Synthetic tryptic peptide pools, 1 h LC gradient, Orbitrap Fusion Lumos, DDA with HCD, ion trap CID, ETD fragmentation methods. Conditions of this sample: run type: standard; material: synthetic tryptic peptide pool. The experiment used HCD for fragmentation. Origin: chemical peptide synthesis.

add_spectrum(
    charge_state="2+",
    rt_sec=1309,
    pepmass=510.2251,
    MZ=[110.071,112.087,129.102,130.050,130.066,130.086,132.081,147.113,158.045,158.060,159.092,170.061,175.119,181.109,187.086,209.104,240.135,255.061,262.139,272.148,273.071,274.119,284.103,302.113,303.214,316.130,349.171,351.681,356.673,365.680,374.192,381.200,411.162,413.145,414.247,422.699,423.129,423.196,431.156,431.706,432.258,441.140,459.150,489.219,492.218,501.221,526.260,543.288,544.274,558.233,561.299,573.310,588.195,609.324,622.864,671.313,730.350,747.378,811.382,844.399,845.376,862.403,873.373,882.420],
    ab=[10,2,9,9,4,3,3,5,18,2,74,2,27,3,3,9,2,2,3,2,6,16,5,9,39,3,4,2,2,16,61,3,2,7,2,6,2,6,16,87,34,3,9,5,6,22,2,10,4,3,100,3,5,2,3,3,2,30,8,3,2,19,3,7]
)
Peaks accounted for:
175.119	y1 +R
303.214	y2 +K
432.258	y3 +E
561.299	y4 +E
747.378	y5 +W
374.192	y5^2
862.403	y6 +D
431.706	y6^2
158.045	b1 +(ac)-D
273.071	b2 +D
459.150	b3 +W
588.195	b4 +E
414.247	y3-18
543.288	y4-18
544.274	y4-17
272.148	y4-18^2
730.350	y5-17
365.680	y5-17^2
844.399	y6-18
845.376	y6-17
422.699	y6-18^2
423.196	y6-17^2
255.061	b2-18
441.140	b3-18
130.050	a1
431.156	a3
501.221	prec-18^2
274.119	internal DW-28
302.113	internal DW
316.130	internal WE
112.087	imm R-17
159.092	imm W
First choice: (ac)-DDWEEKR
Reliability: 90%
Explained intensity: 83%
Bonds covered: 6 of 6
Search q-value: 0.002
Neutral mass: 1018.436 Da
Residues the ladder does not order: none